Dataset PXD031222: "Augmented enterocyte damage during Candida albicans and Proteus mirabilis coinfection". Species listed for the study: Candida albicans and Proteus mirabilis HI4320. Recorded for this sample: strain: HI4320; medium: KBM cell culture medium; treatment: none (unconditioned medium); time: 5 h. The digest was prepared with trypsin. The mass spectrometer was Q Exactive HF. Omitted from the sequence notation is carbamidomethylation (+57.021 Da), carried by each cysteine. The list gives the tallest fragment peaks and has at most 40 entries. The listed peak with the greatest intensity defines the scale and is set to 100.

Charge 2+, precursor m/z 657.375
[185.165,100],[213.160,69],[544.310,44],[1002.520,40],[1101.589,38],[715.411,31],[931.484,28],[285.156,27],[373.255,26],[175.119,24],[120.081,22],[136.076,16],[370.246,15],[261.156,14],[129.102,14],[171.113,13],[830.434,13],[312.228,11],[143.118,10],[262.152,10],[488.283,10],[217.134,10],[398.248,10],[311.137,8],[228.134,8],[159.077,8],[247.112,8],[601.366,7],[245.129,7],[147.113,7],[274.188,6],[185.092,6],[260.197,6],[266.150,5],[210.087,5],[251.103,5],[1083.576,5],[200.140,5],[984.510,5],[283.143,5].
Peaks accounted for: 175.119 y_1+ +R; 274.188 y_2+ +V; 373.255 y_3+ +V; 488.283 y_4+ +D; 601.366 y_5+ +L; 715.411 y_6+ +N; 830.434 y_7+ +D; 931.484 y_8+ +T; 1002.520 y_9+ +A; 1101.589 y_10+ +V; 213.160 b_2+ +VI; 312.228 b_3+ +V; 984.510 y_9-H2O+; 1083.576 y_10-H2O+; 185.165 a_2+; 143.118 int VA-CO; 171.113 int VA; 200.140 int NL-CO; 228.134 int NL
Rank 1: VIVATDNLDVVR
ID confidence: very high, 99%
Mods: none
Molecular formula: C57H100N16O19
Calculated mass: 1312.7351 Da
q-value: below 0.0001
From protein: 3-deoxy-manno-octulosonate cytidylyltransferase (kdsB, B4ET34)
Position in protein: 44-55
Protein's organism: Proteus mirabilis
Order not shown by the fragments: V1-I2